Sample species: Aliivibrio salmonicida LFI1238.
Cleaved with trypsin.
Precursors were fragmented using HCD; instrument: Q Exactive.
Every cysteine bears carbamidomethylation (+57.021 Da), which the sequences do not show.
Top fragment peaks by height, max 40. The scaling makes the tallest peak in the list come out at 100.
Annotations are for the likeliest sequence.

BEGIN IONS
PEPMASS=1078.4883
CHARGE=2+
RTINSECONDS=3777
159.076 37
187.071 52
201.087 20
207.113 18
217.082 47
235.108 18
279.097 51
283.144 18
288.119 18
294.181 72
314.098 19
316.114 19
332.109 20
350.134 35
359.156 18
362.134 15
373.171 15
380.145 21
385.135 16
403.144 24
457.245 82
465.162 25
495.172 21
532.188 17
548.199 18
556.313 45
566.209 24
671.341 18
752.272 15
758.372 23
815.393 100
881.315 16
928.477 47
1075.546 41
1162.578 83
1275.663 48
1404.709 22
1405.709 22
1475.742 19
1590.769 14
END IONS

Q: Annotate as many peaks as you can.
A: 294.181: y2, 457.245: y3, 556.313: y4, 671.341: y5, 758.372: y6, 815.393: y7, 928.477: y8, 1075.546: y9, 1162.578: y10, 1275.663: y11, 1404.709: y12, 1475.742: y13, 1590.769: y14, 187.071: b2, 350.134: b3, 465.162: b4, 566.209: b5, 752.272: b7, 881.315: b8, 548.199: b5-H2O, 159.076: a2, 201.087: int AE, 207.113: int AY-CO, 217.082: int DT, 235.108: int AY, 279.097: int YD, 288.119: int TDA, 314.098: int DTD-H2O, 316.114: int DAE, 332.109: int DTD, 359.156: int GSDV, 362.134: int YDT-H2O, 373.171: int LGSD, 380.145: int YDT, 403.144: int DTDA, 495.172: int YDTD, 1405.709: y12 M+1

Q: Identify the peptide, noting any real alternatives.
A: DAYDTDAELSFLGSDVYFK 0.99

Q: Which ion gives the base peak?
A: That peak, m/z 815.393, is y7: the last 7 residues (GSDVYFK), charge 1+.

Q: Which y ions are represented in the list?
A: y2, y3, y4, y5, y6, y7, y8, y9, y10, y11, y12, y13 and y14.

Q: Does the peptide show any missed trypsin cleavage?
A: No missed sites.

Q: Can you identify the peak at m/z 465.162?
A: The peak at m/z 465.162 comes from b4, that is, the first 4 residues (DAYD), charge 1+.